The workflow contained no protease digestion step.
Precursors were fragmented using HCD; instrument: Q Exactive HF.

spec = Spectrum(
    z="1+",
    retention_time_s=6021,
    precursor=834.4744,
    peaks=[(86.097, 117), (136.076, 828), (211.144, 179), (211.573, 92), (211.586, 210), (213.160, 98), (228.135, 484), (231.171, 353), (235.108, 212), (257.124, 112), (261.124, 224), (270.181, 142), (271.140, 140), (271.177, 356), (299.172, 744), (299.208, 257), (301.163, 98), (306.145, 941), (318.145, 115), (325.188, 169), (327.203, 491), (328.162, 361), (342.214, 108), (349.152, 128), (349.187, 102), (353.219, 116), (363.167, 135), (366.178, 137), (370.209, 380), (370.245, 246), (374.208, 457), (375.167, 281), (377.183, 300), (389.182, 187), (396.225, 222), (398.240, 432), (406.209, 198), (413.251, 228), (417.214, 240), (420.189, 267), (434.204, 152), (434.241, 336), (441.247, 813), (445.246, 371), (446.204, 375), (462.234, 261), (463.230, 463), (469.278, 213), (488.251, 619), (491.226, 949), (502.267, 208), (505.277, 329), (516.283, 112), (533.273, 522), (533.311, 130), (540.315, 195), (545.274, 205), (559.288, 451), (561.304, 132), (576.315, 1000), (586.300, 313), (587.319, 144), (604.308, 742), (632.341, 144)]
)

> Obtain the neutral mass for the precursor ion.
In daltons, 833.467, from (m/z − 1.00728) × 1.

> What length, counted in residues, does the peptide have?
Length: 9 residues.

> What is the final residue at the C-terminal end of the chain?
Leucine or isoleucine (L/I)

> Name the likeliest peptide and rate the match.
#1 AAYAGGLVL (prob. 0.85)
#2 AAQVAYVL (prob. 0.10)

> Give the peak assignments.
86.10	L/I immonium
136.08	Y immonium
213.16	y2-H2O+
228.14	int(GGL)
231.17	y2+
270.18	int(GLV)
299.17	int(AGGL)
306.15	b3+
327.20	int(GGLV)
349.15	int(YAGG)
349.19	a4+
363.17	int(AYAG)
377.18	b4+
406.21	a5+
434.20	b5+
463.23	a6+
491.23	b6+
576.32	a7+
586.30	b7-H2O+
604.31	b7+

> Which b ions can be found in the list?
b3, b4, b5, b6 and b7.

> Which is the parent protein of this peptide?
DNA polymerase alpha catalytic subunit (POLA1, P09884), residues 837 to 845.